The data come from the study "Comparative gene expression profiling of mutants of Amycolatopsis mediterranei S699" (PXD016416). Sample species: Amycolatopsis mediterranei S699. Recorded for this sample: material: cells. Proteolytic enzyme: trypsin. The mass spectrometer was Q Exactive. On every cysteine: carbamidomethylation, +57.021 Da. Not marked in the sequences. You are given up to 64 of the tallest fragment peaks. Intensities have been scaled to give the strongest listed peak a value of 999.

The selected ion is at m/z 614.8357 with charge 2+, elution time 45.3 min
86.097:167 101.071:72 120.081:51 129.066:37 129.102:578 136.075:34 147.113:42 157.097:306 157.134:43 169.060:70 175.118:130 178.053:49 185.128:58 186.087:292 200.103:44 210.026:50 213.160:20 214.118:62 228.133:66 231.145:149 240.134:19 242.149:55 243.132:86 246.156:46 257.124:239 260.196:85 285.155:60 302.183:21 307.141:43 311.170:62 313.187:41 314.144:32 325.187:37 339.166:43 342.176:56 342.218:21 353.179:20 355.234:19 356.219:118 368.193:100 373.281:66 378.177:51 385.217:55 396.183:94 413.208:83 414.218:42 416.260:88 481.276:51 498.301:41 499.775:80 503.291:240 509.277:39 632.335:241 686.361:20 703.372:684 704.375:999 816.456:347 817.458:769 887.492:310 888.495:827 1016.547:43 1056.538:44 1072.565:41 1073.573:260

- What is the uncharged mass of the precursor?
  1227.657 Da; that is (m/z − 1.00728) times 2.

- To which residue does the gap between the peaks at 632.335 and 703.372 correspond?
  The spacing of 71.037 matches alanine (A), whose residue mass is 71.037.

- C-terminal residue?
  The residue is arginine (R).

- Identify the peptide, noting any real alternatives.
  1. GVGQAIAESGLAR | 99%

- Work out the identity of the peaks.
  86.097: Imm-L/I
101.071: Imm-Q
129.102: a(2)+
157.097: b(2)+
175.118: y(1)+
214.118: b(3)+
242.149: internal GLA
246.156: y(2)+
257.124: internal GQA
285.155: internal VGQ
313.187: internal QAI
342.176: b(4)+
396.183: b(5)-NH3+
416.260: y(4)+
503.291: y(5)+
632.335: y(6)+
703.372: y(7)+
816.456: y(8)+
887.492: y(9)+
1072.565: y(11)+

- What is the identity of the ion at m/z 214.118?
  m/z 214.118 corresponds to b(3)+, i.e. the first 3 residues (GVG), charge 1+.

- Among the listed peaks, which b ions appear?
  b2, b3 and b4.